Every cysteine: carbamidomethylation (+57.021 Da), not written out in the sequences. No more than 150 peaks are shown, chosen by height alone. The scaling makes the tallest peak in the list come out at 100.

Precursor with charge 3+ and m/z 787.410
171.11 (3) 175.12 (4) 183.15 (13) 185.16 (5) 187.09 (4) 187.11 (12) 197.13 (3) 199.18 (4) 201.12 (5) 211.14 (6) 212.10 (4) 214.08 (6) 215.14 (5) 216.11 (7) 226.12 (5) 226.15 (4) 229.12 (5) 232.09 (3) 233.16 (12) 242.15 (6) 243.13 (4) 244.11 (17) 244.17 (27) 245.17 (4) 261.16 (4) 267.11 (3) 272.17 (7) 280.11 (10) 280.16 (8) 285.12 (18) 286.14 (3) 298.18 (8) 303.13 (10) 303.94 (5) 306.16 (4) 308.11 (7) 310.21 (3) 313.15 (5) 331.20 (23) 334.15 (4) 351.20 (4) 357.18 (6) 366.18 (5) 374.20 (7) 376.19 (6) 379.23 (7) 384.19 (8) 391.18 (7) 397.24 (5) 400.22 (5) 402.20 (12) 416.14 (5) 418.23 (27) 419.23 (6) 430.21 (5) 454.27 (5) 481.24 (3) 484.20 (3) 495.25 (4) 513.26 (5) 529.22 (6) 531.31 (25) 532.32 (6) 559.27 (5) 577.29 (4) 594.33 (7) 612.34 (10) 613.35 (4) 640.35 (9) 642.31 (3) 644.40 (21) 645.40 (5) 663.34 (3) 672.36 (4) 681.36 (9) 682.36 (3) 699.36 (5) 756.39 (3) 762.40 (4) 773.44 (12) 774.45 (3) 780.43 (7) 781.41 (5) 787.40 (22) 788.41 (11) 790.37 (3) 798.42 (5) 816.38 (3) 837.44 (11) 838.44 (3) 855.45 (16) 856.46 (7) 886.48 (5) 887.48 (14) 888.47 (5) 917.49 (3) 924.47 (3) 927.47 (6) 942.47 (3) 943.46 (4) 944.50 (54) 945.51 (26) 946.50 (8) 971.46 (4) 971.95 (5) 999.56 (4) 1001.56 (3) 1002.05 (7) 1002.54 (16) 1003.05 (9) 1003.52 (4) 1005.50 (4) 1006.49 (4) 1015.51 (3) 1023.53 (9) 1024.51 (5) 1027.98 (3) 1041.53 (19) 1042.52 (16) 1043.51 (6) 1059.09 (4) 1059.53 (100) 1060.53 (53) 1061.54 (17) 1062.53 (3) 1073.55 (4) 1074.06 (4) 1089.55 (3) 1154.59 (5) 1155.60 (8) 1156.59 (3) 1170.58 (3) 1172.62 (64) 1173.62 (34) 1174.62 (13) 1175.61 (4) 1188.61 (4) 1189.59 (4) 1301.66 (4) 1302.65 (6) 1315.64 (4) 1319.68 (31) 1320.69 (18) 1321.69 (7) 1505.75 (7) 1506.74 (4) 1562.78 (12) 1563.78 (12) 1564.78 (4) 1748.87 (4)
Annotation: y2+ = 244.17, y3+ = 331.20, y4+ = 418.23, y5+ = 531.31, y6+ = 644.40, y7+ = 773.44, y8+ = 887.48, y9+ = 944.50, y10+ = 1059.53, y11+ = 1172.62, y12+ = 1319.68, y13+ = 1505.75, y14+ = 1562.78, y16+ = 1748.87, b2+ = 187.11, b5+ = 402.20, b7+ = 612.34, b8+ = 699.36, b10+ = 855.45, b11+ = 1041.53, b12+ = 1188.61, y2-H2O+ = 226.15, y4-H2O+ = 400.22, y9-NH3+ = 927.47, y10-NH3+ = 1042.52, y11-H2O+ = 1154.59, y11-NH3+ = 1155.60, y12-H2O+ = 1301.66, y12-NH3+ = 1302.65, b3-H2O+ = 226.12, b4-H2O+ = 313.15, b5-H2O+ = 384.19, b6-H2O+ = 481.24, b7-H2O+ = 594.33, b8-H2O+ = 681.36, b9-H2O+ = 780.43, b10-H2O+ = 837.44, b11-H2O+ = 1023.53, b12-H2O+ = 1170.58, a5+ = 374.20, p-H2O+++ = 781.41, internal PI-CO = 183.15, internal IS = 201.12, internal PI = 211.14, internal SGS-H2O = 214.08, internal EI-CO = 215.14, internal GW-CO = 216.11, internal LD = 229.12, internal SGS = 232.09, internal FL-CO = 233.16, internal EI = 243.13, internal GW = 244.11, internal FL = 261.16, internal PIS-H2O = 280.16, internal LDG = 286.14, internal PIS = 298.18, internal SGSA = 303.13, internal WF-CO = 306.16, internal WF = 334.15, internal NEI = 357.18, internal FLD = 376.19, internal GWF = 391.18, internal PISV = 397.24, internal DGNE = 416.14, internal SVGW = 430.21, internal PISVG = 454.27, internal PISVGW = 640.35, y2+ iso1 = 245.17, y4+ iso1 = 419.23, y5+ iso1 = 532.32, y6+ iso1 = 645.40, b8-H2O+ iso1 = 682.36, y7+ iso1 = 774.45, b10-H2O+ iso1 = 838.44, b10+ iso1 = 856.46, y9+ iso1 = 945.51, y10-NH3+ iso1 = 1043.51, y10+ iso1 = 1060.53, y10+ iso2 = 1061.54, y10+ iso3 = 1062.53, y11+ iso1 = 1173.62, y11+ iso2 = 1174.62, y12+ iso1 = 1320.69, y12+ iso2 = 1321.69, y14+ iso1 = 1563.78, y14+ iso2 = 1564.78
Candidate: VSGSAPISVGWFLDGNEIISSPK (firm, 99%)
Monoisotopic mass: 2359.2060 Da
Intensity explained: 76%
Bonds covered: 17 of 22
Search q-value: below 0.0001
Protein: Titin (Ttn, A2ASS6)

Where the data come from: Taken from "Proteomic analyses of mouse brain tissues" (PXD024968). This sample is of Mus musculus origin. Proteolysis: trypsin. For these measurements the instrument was Q Exactive HF and fragmentation was done by HCD.